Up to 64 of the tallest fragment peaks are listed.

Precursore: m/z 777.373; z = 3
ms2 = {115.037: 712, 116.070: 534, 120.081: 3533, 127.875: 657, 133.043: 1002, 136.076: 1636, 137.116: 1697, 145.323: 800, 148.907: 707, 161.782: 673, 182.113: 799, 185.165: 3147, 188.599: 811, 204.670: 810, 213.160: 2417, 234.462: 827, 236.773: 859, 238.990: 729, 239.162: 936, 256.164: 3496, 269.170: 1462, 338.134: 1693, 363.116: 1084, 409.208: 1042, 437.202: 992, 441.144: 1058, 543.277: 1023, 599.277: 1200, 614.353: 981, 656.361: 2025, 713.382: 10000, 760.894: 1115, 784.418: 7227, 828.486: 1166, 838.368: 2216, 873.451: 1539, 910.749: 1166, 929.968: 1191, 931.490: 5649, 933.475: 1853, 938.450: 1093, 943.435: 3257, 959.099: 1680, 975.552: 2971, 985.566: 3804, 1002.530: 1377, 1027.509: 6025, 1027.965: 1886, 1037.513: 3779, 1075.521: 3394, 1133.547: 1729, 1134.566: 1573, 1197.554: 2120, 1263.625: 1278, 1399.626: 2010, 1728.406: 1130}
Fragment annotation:
- imm. F, 120.081
- imm. C(cam), 133.043
- y2, 256.164
- int(C[Carbamidomethyl]MA), 363.116
- y5, 543.277
- b10^2, 599.277
- y6, 656.361
- y7, 713.382
- y8, 784.418
- y9, 931.490
- b8, 938.450
- y10, 1002.530
- b9, 1037.513
- b10, 1197.554
- b12, 1399.626
ID: K[Label:13C(6)15N(2)]IC[Carbamidomethyl]ALDDNVC[Carbamidomethyl]MAFAGLTADAR[Label:13C(6)15N(4)] - firm, 99%
Molecular formula: C84[13C]12H158N22[15N]6O32S3 | Share of listed intensity explained: 42% | Cleavages seen: 10 of 20 | From protein: Proteasome subunit alpha type-7 (PSMA7, O14818) | Position in protein: 61-81 | Residues whose order the peaks leave open: K1-N8, T17-D19, A20-R21

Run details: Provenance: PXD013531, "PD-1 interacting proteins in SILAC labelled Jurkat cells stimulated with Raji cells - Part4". The sample was prepared from Homo sapiens. Sample conditions: strain: Jurkat T cells with heavy-labelled Raji B cells; material: PD-1-OST affinity-purified complexes from cell lysate; extract: Strep-Tactin affinity purification. Digestion was done with trypsin. Which instrument? Orbitrap Fusion Lumos. Processing: isotope clusters collapsed and converted to charge 1; other peaks left as measured.